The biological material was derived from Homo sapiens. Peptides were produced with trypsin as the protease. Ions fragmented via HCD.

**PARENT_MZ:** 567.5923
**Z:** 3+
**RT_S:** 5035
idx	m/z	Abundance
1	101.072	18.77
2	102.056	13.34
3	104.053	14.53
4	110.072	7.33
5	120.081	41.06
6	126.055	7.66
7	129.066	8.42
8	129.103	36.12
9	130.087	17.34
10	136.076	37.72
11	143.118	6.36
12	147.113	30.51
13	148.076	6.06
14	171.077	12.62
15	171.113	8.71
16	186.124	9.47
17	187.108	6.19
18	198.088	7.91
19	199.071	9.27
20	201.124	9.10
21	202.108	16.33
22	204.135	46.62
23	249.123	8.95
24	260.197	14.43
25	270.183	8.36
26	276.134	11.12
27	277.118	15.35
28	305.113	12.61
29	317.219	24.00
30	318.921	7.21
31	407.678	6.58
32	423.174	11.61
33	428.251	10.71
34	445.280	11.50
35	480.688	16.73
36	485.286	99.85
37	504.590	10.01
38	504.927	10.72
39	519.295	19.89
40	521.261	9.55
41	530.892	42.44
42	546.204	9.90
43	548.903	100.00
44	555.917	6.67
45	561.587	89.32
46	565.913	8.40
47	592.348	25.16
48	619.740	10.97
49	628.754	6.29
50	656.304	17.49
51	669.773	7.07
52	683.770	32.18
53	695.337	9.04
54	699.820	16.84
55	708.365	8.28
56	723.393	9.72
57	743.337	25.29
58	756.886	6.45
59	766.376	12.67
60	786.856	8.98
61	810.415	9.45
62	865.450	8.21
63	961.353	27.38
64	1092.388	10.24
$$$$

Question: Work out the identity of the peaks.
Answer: 147.11 y1 +K | 204.14 y2 +G | 317.22 y3 +I | 445.28 y4 +Q | 592.35 y5 +F | 723.39 y6 +M | 656.30 y11++ | 699.82 y12++ +S | 743.34 y13++ +S | 786.86 y14++ +S | 628.75 b11++ | 129.10 y1-H2O | 130.09 y1-NH3 | 186.12 y2-H2O | 187.11 y2-NH3 | 428.25 y4-NH3 | 198.09 b2-H2O | 199.07 b2-NH3 | 423.17 b8-H2O++ | 961.35 b9-NH3 | 480.69 b9-H2O++ | 1092.39 b10-NH3 | 546.20 b10-H2O++ | 619.74 b11-H2O++ | 683.77 b12-H2O++ | 101.07 a1 | 561.59 prec-H2O+++ | 143.12 internal IG-CO | 171.11 internal IG | 276.13 internal FQ | 104.05 imm(M) | 120.08 imm(F)

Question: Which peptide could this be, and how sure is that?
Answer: QSSSSRDDN[Deamidated]MFQIGK [high, 99%]